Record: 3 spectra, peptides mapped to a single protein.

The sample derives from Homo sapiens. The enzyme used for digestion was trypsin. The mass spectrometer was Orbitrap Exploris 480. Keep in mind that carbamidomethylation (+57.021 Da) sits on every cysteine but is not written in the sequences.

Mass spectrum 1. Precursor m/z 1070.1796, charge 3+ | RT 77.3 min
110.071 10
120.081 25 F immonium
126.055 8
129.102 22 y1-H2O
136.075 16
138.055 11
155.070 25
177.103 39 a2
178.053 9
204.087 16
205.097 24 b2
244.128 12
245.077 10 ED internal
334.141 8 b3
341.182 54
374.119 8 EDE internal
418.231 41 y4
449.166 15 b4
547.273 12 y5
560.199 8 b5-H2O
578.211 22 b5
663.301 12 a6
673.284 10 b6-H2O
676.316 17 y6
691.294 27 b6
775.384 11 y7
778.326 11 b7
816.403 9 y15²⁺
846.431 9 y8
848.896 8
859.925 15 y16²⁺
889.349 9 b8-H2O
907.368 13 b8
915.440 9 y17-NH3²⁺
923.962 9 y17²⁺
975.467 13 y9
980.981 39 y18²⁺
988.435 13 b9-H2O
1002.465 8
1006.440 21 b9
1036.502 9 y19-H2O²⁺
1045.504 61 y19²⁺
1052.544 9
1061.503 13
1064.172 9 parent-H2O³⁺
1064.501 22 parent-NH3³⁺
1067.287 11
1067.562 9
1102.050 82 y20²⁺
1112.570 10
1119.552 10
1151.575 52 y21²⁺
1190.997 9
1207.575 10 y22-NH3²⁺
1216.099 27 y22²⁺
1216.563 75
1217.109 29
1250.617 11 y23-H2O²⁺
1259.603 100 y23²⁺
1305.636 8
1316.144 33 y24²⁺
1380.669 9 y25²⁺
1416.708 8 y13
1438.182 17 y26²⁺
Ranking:
- GFEDELSEVLENQSSQAELKEAVEEPSSK (99%)

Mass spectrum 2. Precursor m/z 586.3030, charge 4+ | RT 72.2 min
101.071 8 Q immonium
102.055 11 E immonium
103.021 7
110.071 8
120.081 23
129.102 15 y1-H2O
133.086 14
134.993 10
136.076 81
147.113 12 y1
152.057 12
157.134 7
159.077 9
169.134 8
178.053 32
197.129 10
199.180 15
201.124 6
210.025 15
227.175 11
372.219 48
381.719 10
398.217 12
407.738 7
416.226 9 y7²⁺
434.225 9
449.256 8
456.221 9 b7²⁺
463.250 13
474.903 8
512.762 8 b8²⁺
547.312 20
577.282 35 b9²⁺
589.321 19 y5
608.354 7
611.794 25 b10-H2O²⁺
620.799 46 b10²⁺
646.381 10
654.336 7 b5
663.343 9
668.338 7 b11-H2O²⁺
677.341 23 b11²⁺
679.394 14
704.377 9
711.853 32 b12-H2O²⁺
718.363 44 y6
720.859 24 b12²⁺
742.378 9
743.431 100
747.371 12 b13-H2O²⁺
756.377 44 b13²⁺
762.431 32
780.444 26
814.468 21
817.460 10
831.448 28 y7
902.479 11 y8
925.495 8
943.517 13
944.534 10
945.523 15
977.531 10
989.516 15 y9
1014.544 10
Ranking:
- RRPEDQELESLSAIEAELEK (99%)

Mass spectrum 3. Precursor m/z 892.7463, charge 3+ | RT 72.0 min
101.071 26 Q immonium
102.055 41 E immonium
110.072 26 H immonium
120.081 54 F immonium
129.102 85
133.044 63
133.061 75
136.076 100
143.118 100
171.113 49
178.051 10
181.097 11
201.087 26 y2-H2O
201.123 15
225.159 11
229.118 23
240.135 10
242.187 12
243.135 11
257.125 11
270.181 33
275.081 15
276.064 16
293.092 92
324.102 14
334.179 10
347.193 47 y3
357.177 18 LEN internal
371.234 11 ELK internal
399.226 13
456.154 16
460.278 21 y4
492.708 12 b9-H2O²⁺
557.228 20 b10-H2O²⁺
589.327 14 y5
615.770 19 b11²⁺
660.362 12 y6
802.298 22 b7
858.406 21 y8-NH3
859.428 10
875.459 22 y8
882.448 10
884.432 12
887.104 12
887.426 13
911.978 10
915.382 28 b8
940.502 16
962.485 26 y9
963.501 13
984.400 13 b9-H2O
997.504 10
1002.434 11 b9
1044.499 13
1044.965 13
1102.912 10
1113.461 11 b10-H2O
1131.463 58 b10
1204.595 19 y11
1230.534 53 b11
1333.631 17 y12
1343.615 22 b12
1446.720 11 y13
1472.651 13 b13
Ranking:
- HSGFEDELSEVLENQSSQAELKEA (99%)

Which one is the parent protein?
Chromogranin-A (CHGA, P10645).

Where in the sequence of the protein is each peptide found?
HSGFEDELSEVLENQSSQAELKEA (97-120), GFEDELSEVLENQSSQAELKEAVEEPSSK (99-127), RRPEDQELESLSAIEAELEK (427-446).

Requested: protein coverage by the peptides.
51 out of 457 residues (11%).